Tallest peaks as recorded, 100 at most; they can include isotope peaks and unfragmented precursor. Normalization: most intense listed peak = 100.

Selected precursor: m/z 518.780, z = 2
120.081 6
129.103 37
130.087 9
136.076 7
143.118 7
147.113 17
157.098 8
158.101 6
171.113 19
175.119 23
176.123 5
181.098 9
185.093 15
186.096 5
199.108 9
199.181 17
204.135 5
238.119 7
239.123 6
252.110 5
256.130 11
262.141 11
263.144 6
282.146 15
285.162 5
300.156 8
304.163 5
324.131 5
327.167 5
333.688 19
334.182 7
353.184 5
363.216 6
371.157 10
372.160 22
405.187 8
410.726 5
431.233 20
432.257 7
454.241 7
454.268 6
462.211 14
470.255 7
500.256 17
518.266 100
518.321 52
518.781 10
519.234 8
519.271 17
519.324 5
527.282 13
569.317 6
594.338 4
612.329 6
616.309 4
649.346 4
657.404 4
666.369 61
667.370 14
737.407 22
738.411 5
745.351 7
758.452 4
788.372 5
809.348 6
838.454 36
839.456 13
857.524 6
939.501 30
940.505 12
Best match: PTTAPHKER 99%
Mods: none
Share of listed intensity explained: 40%
Bond coverage: 8 of 8
From protein: Alpha-adducin (ADD1, P35611)
Residues: 15-23
Neutral mass: 1035.545 Da
Peak annotations:
171.113	a_2
175.119	y_1
176.123	y_1 13C
181.098	b_2-H2O
199.108	b_2
282.146	b_3-H2O
285.162	y_4++
300.156	b_3
304.163	y_2
333.688	y_5++
353.184	b_4-H2O
363.216	PHK internal
410.726	y_7-H2O++
432.257	y_3
470.255	y_8++
518.781	precursor++
569.317	y_4
649.346	y_5-NH3
666.369	y_5
667.370	y_5 13C
737.407	y_6
738.411	y_6 13C
838.454	y_7
839.456	y_7 13C
939.501	y_8
940.505	y_8 13C

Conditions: Taxonomy: Homo sapiens. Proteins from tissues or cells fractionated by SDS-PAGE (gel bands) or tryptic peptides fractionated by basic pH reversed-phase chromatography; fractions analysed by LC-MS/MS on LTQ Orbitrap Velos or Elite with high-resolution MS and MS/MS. The sample: clinical group: histologically normal; time: fetal; material: heart; extract: basic reversed-phase peptide fractionation; method: basic reversed-phase fractionation, LTQ Orbitrap Elite; fraction: 12. These are HCD spectra.